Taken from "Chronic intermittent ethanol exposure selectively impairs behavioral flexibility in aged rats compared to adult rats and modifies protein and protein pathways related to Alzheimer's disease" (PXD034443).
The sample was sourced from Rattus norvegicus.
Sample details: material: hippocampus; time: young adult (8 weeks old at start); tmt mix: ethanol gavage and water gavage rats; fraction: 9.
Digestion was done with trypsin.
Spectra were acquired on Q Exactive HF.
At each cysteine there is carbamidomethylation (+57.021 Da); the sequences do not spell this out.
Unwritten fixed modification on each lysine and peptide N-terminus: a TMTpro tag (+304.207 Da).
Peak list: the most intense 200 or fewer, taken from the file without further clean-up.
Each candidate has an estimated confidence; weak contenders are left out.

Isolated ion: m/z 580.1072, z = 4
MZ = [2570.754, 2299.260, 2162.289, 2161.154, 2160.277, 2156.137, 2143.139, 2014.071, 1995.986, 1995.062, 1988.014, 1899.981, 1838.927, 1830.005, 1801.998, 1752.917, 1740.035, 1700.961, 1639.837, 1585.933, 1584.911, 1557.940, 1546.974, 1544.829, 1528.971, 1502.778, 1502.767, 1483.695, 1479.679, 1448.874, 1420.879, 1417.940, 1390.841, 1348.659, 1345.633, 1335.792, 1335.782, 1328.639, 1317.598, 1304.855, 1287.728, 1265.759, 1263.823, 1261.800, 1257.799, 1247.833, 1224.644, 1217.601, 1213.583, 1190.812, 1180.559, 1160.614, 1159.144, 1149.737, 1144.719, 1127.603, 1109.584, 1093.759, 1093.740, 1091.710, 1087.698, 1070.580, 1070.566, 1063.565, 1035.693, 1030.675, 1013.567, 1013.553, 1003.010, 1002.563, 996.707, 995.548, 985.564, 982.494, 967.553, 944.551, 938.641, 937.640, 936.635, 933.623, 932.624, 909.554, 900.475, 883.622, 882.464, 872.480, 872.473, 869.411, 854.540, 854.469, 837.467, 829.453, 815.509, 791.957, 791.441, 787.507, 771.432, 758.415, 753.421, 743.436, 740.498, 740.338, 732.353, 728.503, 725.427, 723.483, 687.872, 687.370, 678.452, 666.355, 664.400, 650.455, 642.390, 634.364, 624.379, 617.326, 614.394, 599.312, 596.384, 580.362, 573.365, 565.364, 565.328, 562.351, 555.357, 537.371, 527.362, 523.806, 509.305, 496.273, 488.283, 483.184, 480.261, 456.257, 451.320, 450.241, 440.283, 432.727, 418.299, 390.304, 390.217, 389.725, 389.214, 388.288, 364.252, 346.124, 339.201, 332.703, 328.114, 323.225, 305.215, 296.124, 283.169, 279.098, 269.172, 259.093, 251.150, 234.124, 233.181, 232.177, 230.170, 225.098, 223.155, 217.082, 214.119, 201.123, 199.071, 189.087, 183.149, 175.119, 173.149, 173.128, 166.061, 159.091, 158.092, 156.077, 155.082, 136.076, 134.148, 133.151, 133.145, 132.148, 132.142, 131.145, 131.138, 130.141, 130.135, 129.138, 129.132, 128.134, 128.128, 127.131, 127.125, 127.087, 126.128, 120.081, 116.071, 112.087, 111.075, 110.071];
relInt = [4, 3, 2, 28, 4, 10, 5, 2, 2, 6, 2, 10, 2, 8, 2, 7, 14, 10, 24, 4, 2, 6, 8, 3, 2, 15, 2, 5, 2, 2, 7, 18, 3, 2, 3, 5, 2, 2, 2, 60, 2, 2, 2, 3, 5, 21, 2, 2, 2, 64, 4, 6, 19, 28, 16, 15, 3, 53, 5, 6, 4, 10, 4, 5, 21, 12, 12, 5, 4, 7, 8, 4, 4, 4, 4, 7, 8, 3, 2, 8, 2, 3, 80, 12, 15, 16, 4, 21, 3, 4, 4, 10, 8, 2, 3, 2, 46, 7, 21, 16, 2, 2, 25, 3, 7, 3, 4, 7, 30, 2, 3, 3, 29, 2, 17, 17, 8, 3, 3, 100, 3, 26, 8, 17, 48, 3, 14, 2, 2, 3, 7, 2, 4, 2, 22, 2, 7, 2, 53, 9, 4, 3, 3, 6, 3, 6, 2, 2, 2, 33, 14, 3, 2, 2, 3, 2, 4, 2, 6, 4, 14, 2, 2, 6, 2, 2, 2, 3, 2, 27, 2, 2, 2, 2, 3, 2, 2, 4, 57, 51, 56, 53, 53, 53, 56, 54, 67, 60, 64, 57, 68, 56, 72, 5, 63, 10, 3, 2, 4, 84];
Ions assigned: y1 at 451.32; y2 at 883.62; y3 at 996.71; y4 at 1093.76; y5 at 1190.81; y6 at 1247.83; y7 at 1304.86; y8 at 1417.94; y9 at 1546.97; b1 at 418.30; b2 at 555.36; b3 at 642.39; b4 at 771.43; b5 at 900.48; b6 at 1013.55; b7 at 1070.58; b8 at 1127.60; b9 at 1224.64; y9-H2O at 1528.97; b3-H2O at 624.38; b4-H2O at 753.42; b5-H2O at 882.46; b6-H2O at 995.55; b8-H2O at 1109.58; a1 at 390.30; a2 at 527.36; a3 at 614.39; a4 at 743.44; a5 at 872.48; a6 at 985.56; internal GP-CO at 127.09; internal GP at 155.08; internal SE-CO at 189.09; internal SE-H2O at 199.07; internal SE at 217.08; internal HS at 225.10; internal EE at 259.09; internal SEE-H2O at 328.11; internal SEE at 346.12; internal HSEE at 483.18; internal PPLK at 740.50; immonium H at 110.07; cleaved tag at 305.22; tag reporter at 126.13; tag reporter at 127.13; tag reporter at 127.13; tag reporter at 128.13; tag reporter at 128.13; tag reporter at 129.13; tag reporter at 129.14; tag reporter at 130.14; tag reporter at 130.14; tag reporter at 131.14; tag reporter at 131.15; tag reporter at 132.14; tag reporter at 132.15; tag reporter at 133.15; tag reporter at 133.15; tag reporter at 134.15; immonium H M+1 at 111.08
Likeliest peptide: LHSEELGGPPLKK
Probability correct: 0.99
Lower-ranked matches: none
Modifications: only the fixed ones
Elemental formula: C87[13C]21H180N20[15N]6O28
Monoisotopic mass: 2316.3987 Da
Explained intensity: 65%
Protein match: Ngfi-A binding protein 2, isoform CRA_a (Nab2, A6HQW5)
Residues: 365-377
Precursor neutral mass: 2316.400 Da
Order not shown by the fragments: none